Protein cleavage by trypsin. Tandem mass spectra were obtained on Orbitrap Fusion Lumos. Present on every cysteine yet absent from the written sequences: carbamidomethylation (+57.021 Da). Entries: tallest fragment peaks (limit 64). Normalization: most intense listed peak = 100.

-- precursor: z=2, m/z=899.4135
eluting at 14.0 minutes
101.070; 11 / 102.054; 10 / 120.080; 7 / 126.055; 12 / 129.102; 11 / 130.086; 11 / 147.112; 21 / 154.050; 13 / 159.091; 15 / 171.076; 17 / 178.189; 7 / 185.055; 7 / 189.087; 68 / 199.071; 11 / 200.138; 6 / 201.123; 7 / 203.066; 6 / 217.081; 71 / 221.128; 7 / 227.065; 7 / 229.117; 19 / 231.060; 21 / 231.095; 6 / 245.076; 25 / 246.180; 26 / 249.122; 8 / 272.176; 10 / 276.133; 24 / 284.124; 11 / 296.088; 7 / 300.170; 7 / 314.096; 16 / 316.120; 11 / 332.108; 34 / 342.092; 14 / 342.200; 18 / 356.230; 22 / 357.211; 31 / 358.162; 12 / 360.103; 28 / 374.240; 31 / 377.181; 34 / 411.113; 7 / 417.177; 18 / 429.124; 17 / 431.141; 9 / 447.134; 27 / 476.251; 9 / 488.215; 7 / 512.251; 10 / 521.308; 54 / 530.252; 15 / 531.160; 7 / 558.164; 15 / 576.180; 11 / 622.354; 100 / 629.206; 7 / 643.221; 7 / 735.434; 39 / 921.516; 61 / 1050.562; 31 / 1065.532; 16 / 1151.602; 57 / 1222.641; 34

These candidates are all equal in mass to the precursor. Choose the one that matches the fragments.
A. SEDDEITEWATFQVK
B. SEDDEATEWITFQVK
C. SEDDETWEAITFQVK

The answer is B, SEDDEATEWITFQVK. Ion types: b and y; matched: 10 for A, 14 for B and 11 for C.

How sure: 99%
Peak assignments:
- 101.070: Q immonium
- 102.054: E immonium
- 120.080: F immonium
- 129.102: y1-H2O
- 130.086: y1-NH3
- 147.112: y1
- 159.091: W immonium
- 189.087: a2
- 199.071: b2-H2O
- 203.066: int(DD-CO)
- 217.081: b2
- 221.128: int(TF-CO)
- 227.065: int(ED-H2O)
- 231.060: int(DD)
- 231.095: int(TE)
- 245.076: int(ED)
- 246.180: y2
- 249.122: int(TF)
- 272.176: int(WI-CO)
- 276.133: int(FQ)
- 300.170: int(WI)
- 314.096: b3-H2O
- 332.108: b3
- 342.092: int(EDD-H2O)
- 356.230: y3-H2O
- 357.211: y3-NH3
- 360.103: int(EDD)
- 374.240: y3
- 377.181: int(TFQ)
- 417.177: int(TEW)
- 429.124: b4-H2O
- 431.141: int(DDEA)
- 447.134: b4
- 476.251: int(TFQV)
- 488.215: int(ATEW)
- 521.308: y4
- 558.164: b5-H2O
- 576.180: b5
- 622.354: y5
- 629.206: b6-H2O
- 735.434: y6
- 921.516: y7
- 1050.562: y8
- 1151.602: y9
- 1222.641: y10